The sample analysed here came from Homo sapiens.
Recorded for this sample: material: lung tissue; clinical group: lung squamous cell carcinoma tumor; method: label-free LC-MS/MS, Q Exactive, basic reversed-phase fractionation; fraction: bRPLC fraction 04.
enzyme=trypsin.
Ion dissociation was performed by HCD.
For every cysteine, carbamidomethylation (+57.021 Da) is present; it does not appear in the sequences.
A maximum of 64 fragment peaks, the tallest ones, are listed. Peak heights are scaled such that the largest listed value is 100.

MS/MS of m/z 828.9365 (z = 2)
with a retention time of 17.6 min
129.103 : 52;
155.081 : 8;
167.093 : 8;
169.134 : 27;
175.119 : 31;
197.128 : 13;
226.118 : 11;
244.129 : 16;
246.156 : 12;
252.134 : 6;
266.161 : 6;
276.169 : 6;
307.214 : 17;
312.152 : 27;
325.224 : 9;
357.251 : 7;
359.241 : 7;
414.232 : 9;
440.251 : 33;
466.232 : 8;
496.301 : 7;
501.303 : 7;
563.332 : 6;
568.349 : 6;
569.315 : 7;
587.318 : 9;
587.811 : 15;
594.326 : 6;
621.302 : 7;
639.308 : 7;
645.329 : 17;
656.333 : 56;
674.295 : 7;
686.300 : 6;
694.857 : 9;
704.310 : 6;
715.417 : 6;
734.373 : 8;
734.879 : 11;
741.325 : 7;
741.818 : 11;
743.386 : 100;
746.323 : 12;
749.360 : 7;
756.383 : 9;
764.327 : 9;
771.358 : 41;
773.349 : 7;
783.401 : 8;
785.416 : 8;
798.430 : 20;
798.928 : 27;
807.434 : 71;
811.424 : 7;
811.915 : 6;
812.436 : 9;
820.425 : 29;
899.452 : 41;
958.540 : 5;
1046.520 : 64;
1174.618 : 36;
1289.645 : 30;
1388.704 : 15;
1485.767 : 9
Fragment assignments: y(1) (175.119), y(2) (246.156), y(3) (359.241), y(4) (496.301), y(5) (656.333), y(6) (771.358), y(7) (899.452), y(8) (1046.520), y(9) (1174.618), y(9)^2 (587.811), y(10) (1289.645), y(10)^2 (645.329), y(11) (1388.704), y(11)^2 (694.857), y(12) (1485.767), y(12)^2 (743.386), y(5)-NH3 (639.308), y(12)-NH3^2 (734.879), b(2)-NH3 (252.134), b(4)-NH3 (466.232), b(5)-NH3 (594.326), precursor-NH3^2 (820.425), int(PV-CO) (169.134), int(PV) (197.128), int(DK) (244.129), int(KF) (276.169), int(PVDK) (440.251), int(PVDKF) (587.318), int(PVDKFK) (715.417)
Candidate sequences: {"(+43.01)-KPVDKFKDCHLAR": "secure"}
Share of listed intensity explained: 61% | Bond coverage: 12 of 12 | Source protein: Lactotransferrin (LTF, P02788) | Residues the ladder does not order: none